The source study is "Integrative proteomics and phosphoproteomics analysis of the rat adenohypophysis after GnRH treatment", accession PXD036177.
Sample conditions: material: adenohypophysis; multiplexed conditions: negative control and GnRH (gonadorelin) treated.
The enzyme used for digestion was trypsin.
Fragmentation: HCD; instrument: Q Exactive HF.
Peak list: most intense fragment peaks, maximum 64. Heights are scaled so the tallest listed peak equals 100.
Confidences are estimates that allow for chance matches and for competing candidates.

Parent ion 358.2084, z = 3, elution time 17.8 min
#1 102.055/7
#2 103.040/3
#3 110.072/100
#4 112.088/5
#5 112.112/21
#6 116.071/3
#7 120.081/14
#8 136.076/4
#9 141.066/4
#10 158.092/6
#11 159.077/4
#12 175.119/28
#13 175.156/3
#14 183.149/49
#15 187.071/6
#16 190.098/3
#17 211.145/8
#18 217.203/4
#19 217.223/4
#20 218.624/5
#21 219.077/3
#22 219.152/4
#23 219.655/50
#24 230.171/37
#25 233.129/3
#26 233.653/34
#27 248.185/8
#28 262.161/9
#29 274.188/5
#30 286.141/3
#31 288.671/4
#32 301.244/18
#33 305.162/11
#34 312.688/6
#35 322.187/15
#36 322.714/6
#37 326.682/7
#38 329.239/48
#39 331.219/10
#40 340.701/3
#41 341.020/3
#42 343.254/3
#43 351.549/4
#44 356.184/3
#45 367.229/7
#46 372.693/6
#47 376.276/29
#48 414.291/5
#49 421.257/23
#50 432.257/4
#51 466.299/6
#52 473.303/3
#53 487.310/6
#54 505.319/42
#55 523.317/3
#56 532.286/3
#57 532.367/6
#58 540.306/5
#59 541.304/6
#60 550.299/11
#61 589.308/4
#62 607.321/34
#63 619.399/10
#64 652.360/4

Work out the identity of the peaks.
y1 = 175.119 | y2 = 322.187 | y3 = 421.257 | y4 = 550.299 | y5 = 607.321 | y6^2+ = 372.693 | b1 = 329.239 | b2 = 466.299 | b2^2+ = 233.653 | b3 = 523.317 | b3^2+ = 262.161 | b4 = 652.360 | b4^2+ = 326.682 | y1-NH3 = 158.092 | y2-NH3 = 305.162 | y4-H2O = 532.286 | y5-H2O = 589.308 | a1 = 301.244 | internal GE-CO = 159.077 | internal GE = 187.071 | internal GEV = 286.141 | immonium E = 102.055 | immonium H = 110.072 | immonium R-NH3 = 112.088 | immonium F = 120.081 | whole tag = 230.171

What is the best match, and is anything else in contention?
(+229.16)-VHGEVFR - 0.99